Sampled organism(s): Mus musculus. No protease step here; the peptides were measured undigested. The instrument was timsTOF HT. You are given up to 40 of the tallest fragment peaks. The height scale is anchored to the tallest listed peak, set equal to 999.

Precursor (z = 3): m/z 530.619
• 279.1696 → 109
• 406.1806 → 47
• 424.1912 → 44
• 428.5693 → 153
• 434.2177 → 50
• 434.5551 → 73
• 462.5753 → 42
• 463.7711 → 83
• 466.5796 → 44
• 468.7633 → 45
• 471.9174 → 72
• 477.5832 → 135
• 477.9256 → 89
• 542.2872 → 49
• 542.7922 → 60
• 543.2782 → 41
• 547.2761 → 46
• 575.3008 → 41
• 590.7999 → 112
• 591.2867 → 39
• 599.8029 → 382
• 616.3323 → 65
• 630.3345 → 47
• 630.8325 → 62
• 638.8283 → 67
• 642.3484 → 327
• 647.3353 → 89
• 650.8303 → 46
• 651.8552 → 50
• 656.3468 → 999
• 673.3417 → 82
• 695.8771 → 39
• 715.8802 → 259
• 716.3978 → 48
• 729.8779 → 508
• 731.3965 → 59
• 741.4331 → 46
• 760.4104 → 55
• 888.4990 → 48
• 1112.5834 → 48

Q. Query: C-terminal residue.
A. L/I (leucine or isoleucine).

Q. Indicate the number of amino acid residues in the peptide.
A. Residue count: 13.

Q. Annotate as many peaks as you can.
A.
279.1696: y2
695.8771: y11²⁺
424.1912: b4
542.2872: b9²⁺
599.8029: b10²⁺
656.3468: b11²⁺
729.8779: b12²⁺
406.1806: b4-H2O
468.7633: b8-H2O²⁺
590.7999: b10-H2O²⁺
591.2867: b10-NH3²⁺
647.3353: b11-H2O²⁺
542.7922: b9²⁺ M+1

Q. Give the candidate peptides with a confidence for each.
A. AQSHFRKVEDLFL [firm]

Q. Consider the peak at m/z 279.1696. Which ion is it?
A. You are looking at y2 at m/z 279.1696, which corresponds to the last 2 residues (FL), charge 1+.

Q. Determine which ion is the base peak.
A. Ion: b11²⁺. m/z: 656.3468. Corresponds to the first 11 residues (AQSHFRKVEDL), charge 2+.

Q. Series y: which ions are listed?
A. y2 and y11.